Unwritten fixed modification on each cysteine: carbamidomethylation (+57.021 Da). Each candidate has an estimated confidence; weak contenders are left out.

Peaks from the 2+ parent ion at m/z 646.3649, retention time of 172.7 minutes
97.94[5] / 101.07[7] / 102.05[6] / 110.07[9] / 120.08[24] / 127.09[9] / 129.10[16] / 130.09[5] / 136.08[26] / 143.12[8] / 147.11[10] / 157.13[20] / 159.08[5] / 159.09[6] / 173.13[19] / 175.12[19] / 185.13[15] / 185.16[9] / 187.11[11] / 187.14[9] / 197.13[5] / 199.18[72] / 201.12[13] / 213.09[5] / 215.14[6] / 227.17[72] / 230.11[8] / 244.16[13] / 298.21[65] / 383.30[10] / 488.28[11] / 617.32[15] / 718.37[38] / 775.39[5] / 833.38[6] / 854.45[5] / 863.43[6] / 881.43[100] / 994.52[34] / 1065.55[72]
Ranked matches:
  LLAIYTEAIER (confidence 99%)
Chemical formula: C59H98N14O18
Precursor error: -2.4 ppm
Order taken from the database: A8-E10
Fragment matches:
y1: 175.12
y4: 488.28
y5: 617.32
y6: 718.37
y7: 881.43
y8: 994.52
y9: 1065.55
b2: 227.17
b3: 298.21
a2: 199.18
LA-28 internal: 157.13
LA internal: 185.13
Imm-E: 102.05
Imm-Y: 136.08

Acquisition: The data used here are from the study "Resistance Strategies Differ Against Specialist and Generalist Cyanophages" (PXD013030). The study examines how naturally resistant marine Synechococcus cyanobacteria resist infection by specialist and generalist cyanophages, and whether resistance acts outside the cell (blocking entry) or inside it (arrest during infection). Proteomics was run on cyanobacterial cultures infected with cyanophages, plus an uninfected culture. Experimental condition: organism: Synechococcus; treatment: cyanophage infection. Enzyme: trypsin. For these measurements the instrument was Q Exactive and fragmentation was done by HCD.